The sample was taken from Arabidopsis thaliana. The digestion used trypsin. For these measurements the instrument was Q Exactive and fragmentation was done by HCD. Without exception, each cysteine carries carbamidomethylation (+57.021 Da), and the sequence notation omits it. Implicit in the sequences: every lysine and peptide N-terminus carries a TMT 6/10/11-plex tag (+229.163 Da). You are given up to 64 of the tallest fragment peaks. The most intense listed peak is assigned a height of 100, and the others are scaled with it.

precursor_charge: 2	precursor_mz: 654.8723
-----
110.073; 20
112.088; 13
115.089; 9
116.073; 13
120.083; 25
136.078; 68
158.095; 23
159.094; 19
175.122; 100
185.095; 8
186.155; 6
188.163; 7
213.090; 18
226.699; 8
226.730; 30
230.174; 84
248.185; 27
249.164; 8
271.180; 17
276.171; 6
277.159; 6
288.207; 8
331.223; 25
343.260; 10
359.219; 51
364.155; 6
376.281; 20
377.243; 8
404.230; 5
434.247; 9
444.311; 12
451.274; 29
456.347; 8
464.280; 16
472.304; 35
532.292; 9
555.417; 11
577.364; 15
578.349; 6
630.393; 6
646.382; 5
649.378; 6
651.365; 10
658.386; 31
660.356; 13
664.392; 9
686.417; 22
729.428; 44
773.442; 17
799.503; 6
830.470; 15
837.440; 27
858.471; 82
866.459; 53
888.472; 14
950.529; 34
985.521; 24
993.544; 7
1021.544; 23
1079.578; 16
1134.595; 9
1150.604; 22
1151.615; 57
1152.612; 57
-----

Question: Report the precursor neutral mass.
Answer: 1307.730 Da = 2 × (m/z − 1.00728).

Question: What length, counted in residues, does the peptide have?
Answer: Residue count: 8.

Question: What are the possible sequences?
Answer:
- EIWAEYLR, probability 0.99

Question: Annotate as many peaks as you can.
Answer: 175.122: y1, 288.207: y2, 451.274: y3, 651.365: y5, 837.440: y6, 950.529: y7, 359.219: b1, 472.304: b2, 658.386: b3, 729.428: b4, 858.471: b5, 1021.544: b6, 158.095: y1-17, 271.180: y2-17, 434.247: y3-17, 331.223: a1, 444.311: a2, 630.393: a3, 830.470: a5, 993.544: a6, 249.164: int. YL-28, 277.159: int. YL, 364.155: int. AEY, 112.088: immonium R-17, 136.078: immonium Y, 159.094: immonium W, 230.174: intact tag

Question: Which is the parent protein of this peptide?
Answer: Delta(14)-sterol reductase (FK, Q9LDR4), residues 351 to 358 (shared; other genes: 1).

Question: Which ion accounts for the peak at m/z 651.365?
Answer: m/z 651.365 is y5: the last 5 residues (AEYLR), charge 1+.